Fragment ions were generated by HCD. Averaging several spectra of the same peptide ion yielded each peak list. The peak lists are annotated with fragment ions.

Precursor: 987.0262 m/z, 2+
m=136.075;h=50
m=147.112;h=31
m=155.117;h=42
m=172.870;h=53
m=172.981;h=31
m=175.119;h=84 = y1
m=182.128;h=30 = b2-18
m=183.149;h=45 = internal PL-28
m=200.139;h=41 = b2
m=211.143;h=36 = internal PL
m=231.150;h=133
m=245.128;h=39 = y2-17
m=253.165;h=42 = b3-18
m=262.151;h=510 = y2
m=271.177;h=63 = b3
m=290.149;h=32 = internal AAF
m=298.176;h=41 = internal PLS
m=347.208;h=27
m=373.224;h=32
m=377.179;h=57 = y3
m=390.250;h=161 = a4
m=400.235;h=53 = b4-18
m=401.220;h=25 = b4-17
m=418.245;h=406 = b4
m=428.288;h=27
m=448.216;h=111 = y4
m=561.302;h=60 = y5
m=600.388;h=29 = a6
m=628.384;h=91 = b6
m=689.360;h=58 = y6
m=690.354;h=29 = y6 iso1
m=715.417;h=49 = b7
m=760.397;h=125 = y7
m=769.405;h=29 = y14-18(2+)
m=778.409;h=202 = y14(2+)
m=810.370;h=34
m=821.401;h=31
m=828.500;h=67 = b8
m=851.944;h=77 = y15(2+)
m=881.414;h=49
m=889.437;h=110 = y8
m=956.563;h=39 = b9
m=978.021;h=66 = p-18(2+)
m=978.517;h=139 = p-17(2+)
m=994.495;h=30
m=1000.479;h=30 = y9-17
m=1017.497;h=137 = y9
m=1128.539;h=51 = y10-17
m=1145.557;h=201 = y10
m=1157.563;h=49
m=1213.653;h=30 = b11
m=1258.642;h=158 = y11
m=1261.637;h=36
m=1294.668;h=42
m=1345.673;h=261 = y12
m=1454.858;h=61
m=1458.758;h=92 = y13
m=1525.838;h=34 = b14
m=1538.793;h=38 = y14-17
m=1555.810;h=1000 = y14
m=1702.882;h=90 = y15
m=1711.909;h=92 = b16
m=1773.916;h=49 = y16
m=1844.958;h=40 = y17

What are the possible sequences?
KAAFPLSLQQEAQIADSR - confident